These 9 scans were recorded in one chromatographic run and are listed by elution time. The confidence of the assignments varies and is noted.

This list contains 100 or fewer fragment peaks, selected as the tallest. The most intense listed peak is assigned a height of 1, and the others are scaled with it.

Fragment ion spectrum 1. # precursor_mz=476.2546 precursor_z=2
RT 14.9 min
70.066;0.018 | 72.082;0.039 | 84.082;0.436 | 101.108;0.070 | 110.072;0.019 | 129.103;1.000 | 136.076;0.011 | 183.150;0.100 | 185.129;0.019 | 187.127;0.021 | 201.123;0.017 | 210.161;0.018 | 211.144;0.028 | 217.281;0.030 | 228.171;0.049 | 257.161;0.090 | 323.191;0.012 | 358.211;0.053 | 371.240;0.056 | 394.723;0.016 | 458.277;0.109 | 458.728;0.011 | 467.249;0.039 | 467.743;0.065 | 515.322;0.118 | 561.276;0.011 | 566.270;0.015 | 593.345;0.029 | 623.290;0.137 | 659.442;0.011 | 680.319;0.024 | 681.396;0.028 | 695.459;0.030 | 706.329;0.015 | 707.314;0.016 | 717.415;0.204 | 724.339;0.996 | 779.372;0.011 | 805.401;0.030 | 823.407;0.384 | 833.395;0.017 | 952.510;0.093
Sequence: KVTGGRNGY
Estimated confidence: almost certain, 98%
PTMs: none
Precursor error: +1.3 ppm
Annotated peaks:
72.08	immonium V
84.08	immonium K-NH3
101.11	a1+
136.08	immonium Y
201.12	int. VT
210.16	b2-H2O+
211.14	b2-NH3+
228.17	b2+
467.25	parent-H2O++
467.74	parent-NH3++
566.27	y5+
623.29	y6+
706.33	y7-H2O+
707.31	y7-NH3+
724.34	y7+
805.40	y8-H2O+
823.41	y8+

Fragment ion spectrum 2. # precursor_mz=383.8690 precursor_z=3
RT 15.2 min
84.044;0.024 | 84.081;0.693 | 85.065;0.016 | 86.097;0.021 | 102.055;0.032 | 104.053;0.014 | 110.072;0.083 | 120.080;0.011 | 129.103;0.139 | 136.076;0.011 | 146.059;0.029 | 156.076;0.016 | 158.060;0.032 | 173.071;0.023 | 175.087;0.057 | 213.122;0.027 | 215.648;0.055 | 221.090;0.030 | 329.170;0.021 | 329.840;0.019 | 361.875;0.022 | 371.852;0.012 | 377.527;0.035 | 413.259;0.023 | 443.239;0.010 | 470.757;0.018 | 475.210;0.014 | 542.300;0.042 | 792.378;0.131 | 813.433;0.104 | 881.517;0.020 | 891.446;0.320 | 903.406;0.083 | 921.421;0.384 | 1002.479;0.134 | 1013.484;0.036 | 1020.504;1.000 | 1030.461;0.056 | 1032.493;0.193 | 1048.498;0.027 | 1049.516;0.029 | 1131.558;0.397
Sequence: unassigned

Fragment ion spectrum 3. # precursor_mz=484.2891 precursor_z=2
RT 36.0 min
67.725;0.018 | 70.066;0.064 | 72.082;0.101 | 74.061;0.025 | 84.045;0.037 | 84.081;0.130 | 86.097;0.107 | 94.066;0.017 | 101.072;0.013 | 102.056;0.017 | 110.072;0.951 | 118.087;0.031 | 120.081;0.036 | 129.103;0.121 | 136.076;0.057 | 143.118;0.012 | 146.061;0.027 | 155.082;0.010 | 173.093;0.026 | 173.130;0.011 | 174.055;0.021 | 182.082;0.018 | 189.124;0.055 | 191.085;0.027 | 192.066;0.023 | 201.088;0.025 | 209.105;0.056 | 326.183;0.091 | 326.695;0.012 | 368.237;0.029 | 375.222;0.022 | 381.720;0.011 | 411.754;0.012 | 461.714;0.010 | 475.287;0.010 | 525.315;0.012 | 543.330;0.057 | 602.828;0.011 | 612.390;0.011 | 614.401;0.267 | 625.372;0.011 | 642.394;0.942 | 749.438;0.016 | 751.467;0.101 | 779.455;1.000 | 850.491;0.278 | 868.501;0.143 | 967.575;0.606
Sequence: RLVSSVHAV
Estimated confidence: highly likely, 85%
PTMs: none
Precursor error: +2.7 ppm
Annotated peaks:
72.08	immonium V
86.10	immonium L/I
110.07	immonium H
118.09	y1+
189.12	y2+
209.11	int. HA
326.18	y3+
381.72	b7-NH3++
475.29	parent-H2O++
525.32	b5-H2O+
543.33	b5+
614.40	a6+
625.37	b6-NH3+
642.39	b6+
779.46	b7+
850.49	b8+
967.58	parent+

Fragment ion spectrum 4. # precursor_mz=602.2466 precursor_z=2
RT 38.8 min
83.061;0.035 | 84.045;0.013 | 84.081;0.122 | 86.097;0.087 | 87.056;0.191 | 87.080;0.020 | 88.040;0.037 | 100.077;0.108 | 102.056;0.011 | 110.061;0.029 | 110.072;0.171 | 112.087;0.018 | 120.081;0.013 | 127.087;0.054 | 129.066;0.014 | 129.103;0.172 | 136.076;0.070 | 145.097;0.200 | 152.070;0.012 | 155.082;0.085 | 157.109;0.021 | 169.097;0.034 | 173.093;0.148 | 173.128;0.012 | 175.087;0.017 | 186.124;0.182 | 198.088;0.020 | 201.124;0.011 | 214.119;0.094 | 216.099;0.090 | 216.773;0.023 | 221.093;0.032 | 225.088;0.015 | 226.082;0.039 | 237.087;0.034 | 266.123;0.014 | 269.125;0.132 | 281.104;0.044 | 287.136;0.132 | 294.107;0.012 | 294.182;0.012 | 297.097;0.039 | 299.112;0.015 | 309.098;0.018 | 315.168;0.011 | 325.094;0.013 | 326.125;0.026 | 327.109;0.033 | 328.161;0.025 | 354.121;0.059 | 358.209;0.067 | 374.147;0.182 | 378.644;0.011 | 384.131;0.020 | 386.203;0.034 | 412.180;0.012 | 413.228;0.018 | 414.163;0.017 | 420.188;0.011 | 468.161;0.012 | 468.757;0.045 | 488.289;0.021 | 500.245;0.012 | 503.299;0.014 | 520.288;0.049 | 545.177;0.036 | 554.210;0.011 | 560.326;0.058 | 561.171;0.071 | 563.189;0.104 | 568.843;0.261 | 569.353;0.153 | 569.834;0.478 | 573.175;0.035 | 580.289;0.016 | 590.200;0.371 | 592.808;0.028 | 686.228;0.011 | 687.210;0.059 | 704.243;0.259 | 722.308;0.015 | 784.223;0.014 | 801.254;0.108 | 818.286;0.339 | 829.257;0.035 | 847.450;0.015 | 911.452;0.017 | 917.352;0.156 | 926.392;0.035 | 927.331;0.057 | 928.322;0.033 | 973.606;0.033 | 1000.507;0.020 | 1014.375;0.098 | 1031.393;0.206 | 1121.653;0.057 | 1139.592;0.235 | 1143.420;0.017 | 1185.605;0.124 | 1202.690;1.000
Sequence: unidentified

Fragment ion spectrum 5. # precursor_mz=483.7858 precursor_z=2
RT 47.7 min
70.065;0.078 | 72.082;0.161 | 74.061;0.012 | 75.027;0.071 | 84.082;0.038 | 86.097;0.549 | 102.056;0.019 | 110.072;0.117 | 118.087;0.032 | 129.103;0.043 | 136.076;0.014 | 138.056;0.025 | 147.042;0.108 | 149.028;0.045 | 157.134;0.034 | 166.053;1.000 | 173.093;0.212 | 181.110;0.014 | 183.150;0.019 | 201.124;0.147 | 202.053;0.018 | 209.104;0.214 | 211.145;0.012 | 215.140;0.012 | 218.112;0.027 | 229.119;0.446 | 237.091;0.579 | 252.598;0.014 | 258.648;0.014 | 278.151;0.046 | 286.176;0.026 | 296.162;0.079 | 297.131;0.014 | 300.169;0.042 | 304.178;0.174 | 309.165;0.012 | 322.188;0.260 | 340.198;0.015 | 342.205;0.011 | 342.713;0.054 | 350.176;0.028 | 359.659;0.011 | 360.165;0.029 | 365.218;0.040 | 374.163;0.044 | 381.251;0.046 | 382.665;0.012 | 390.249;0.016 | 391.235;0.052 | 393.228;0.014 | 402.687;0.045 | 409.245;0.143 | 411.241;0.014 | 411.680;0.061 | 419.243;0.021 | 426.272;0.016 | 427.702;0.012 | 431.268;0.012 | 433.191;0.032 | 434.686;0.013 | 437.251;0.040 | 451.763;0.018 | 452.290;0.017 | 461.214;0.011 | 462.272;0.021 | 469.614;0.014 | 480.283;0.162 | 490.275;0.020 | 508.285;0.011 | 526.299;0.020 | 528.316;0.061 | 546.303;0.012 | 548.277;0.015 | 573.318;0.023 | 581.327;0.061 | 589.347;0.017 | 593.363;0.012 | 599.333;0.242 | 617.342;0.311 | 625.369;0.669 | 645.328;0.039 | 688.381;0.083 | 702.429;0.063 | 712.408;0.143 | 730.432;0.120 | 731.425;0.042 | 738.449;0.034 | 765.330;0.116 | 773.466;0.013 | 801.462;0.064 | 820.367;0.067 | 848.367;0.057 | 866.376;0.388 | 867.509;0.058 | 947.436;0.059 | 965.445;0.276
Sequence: VEIPPNKAV
Estimated confidence: highly likely, 90%
PTMs: none
Precursor error: +2.5 ppm
Annotated peaks:
70.07	immonium P
72.08	immonium V
84.08	immonium K-NH3
86.10	immonium L/I
102.06	immonium E
118.09	y1+
201.12	a2+
229.12	b2+
340.20	int. PNK
342.21	b3+
431.27	y4+
437.25	int. PPNK
528.32	y5+
625.37	y6+
738.45	y7+
867.51	y8+

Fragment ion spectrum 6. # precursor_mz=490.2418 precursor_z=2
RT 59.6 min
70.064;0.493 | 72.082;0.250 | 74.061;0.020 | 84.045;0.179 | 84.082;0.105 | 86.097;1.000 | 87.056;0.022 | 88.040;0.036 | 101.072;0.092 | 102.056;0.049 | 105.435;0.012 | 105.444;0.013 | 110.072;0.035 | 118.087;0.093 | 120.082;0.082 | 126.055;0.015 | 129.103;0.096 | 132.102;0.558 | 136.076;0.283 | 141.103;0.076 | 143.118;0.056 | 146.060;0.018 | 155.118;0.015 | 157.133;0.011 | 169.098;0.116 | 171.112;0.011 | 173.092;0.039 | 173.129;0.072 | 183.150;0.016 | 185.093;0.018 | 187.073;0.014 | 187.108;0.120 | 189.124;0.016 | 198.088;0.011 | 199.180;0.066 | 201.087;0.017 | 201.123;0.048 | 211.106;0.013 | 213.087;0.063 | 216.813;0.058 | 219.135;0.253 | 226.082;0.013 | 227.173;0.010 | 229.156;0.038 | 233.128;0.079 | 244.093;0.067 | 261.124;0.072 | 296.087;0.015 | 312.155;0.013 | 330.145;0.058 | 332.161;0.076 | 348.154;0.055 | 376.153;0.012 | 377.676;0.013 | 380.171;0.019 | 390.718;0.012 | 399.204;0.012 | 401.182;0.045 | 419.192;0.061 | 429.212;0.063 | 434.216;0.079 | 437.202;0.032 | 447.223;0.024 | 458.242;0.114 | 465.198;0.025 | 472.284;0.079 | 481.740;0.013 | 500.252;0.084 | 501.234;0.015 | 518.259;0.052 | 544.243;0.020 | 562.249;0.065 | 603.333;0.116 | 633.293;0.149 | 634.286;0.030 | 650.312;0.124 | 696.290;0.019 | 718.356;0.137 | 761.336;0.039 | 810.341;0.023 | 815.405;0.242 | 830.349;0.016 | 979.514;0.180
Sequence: APYSVDQSL
Estimated confidence: highly likely, 95%
PTMs: none
Precursor error: +3.3 ppm
Annotated peaks:
70.06	immonium P
72.08	immonium V
84.05	immonium Q-NH3
86.10	immonium L/I
88.04	immonium D
101.07	immonium Q
132.10	y1+
136.08	immonium Y
141.10	a2+
169.10	b2+
187.11	int. SV
201.12	y2-H2O+
219.14	y2+
233.13	int. PY-CO
244.09	int. DQ
261.12	int. PY
330.15	int. PYS-H2O
332.16	b3+
348.15	int. PYS
401.18	b4-H2O+
419.19	b4+
447.22	int. PYSV
465.20	int. YSVD
500.25	b5-H2O+
518.26	b5+
562.25	int. PYSVD
633.29	b6+
761.34	b7+

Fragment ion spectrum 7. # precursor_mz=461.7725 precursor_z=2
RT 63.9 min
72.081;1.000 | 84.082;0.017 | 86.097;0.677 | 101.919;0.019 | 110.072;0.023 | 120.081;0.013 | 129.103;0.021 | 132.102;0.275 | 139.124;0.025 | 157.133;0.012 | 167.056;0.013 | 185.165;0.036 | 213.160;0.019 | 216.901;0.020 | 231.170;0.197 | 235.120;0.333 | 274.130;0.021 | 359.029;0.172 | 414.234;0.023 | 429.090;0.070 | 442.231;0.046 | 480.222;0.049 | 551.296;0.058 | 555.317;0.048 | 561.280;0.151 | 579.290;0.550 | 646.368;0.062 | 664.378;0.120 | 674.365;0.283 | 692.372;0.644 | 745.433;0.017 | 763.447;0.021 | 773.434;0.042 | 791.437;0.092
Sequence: HPTSGVIVL
Estimated confidence: highly likely, 90%
PTMs: none
Precursor error: +2.3 ppm
Annotated peaks:
72.08	immonium V
86.10	immonium L/I
110.07	immonium H
132.10	y1+
213.16	y2-H2O+
231.17	y2+
235.12	b2+
442.23	int. PTSGV
480.22	b5+
551.30	a6+
555.32	int. PTSGVI
561.28	b6-H2O+
579.29	b6+
664.38	a7+
674.37	b7-H2O+
692.37	b7+
763.45	a8+
773.43	b8-H2O+
791.44	b8+

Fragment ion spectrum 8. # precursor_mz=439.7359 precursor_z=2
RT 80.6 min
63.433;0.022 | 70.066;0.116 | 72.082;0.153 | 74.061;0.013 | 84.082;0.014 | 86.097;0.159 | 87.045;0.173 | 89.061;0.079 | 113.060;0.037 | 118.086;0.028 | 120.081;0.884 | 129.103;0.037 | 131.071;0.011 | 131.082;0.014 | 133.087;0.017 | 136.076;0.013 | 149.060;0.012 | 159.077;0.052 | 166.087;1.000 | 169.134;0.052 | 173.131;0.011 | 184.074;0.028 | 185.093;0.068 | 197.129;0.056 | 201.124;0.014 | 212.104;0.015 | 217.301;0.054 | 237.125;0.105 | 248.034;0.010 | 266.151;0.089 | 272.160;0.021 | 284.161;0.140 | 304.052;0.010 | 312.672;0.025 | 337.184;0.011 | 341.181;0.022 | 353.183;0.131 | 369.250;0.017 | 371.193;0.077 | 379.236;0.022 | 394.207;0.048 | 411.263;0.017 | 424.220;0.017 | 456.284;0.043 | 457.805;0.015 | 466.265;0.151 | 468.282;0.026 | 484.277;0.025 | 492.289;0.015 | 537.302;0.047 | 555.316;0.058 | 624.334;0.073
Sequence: SPVSIASAF
Estimated confidence: almost certain, 98%
PTMs: none
Precursor error: +3.1 ppm
Annotated peaks:
70.07	immonium P
72.08	immonium V
86.10	immonium L/I
120.08	immonium F
131.08	int. AS-CO
159.08	int. AS
166.09	y1+
169.13	int. PV-CO
173.13	int. SI-CO
185.09	b2+
197.13	int. PV
201.12	int. SI
237.13	y2+
266.15	b3-H2O+
272.16	int. SIA
284.16	b3+
353.18	b4-H2O+
371.19	b4+
456.28	a5+
466.27	b5-H2O+
468.28	int. PVSIA
484.28	b5+
537.30	b6-H2O+
555.32	b6+
624.33	b7-H2O+

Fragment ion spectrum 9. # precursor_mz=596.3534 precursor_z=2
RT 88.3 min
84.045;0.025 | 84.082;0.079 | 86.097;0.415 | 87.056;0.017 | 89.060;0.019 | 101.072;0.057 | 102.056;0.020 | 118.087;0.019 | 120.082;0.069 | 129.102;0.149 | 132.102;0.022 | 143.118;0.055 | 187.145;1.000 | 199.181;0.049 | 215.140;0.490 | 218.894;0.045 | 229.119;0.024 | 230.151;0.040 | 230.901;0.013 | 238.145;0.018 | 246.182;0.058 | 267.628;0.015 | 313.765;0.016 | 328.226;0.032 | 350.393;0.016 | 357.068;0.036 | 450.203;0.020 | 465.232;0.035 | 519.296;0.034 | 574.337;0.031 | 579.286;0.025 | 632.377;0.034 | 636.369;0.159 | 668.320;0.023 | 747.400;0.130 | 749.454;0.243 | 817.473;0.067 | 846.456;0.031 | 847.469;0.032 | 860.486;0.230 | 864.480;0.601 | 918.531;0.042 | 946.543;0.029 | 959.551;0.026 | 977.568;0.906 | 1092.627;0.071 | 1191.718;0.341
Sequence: no reliable match

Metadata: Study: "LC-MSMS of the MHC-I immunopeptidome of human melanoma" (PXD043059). Material from Homo sapiens was analysed. Conditions of this sample: extract: MHC class I immunoprecipitated peptides. Peptides analyzed as is, no protease digest. Measurements were performed with orbitrap as the instrument.